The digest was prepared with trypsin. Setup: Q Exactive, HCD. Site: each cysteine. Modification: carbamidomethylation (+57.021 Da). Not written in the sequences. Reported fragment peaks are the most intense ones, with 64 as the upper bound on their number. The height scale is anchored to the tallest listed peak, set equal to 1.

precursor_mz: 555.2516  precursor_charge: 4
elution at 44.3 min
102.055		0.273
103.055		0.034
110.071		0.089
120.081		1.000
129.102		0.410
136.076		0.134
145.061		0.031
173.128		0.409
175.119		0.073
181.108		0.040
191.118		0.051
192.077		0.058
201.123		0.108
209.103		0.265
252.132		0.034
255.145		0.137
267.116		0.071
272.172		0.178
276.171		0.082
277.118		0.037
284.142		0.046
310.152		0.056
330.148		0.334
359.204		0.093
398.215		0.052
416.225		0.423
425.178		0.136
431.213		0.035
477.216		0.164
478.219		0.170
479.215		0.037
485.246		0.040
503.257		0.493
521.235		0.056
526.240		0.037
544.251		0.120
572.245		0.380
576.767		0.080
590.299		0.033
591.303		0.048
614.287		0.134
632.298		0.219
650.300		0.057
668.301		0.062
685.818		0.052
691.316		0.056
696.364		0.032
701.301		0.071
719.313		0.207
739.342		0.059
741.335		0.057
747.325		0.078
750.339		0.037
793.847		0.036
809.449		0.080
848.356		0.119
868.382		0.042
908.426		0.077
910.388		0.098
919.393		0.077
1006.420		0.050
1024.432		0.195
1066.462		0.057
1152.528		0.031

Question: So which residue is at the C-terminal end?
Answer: R = arginine.

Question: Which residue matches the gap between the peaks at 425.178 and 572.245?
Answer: The spacing comes out at 147.067. That corresponds to phenylalanine (F), residue mass 147.068.

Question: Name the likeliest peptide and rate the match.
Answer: AHTDFFEAFKNYDESGSPR, 99%

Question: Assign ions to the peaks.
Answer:
imm. E: 102.055
imm. H: 110.071
imm. F: 120.081
imm. Y: 136.076
internal-SG: 145.061
y1: 175.119
a2: 181.108
b2: 209.103
y5^2+: 252.132
y2-NH3: 255.145
y2: 272.172
internal-FK: 276.171
internal-FE: 277.118
b3: 310.152
y3: 359.204
y4-H2O: 398.215
y4: 416.225
b4: 425.178
y5-H2O: 485.246
y5: 503.257
internal-KNYD: 521.235
a5: 544.251
b5: 572.245
y10^2+: 576.767
y6-H2O: 614.287
y6: 632.298
y11^2+: 650.300
y12^2+: 685.818
a6: 691.316
b6-H2O: 701.301
b6: 719.313
y13-H2O^2+: 741.335
y7: 747.325
y13^2+: 750.339
b13^2+: 793.847
b7: 848.356
y8: 910.388
b8: 919.393
y9-H2O: 1006.420
y9: 1024.432
b9: 1066.462
y10: 1152.528

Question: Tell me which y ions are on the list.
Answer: y1, y2, y3, y4, y5, y6, y7, y8, y9, y10, y11, y12 and y13.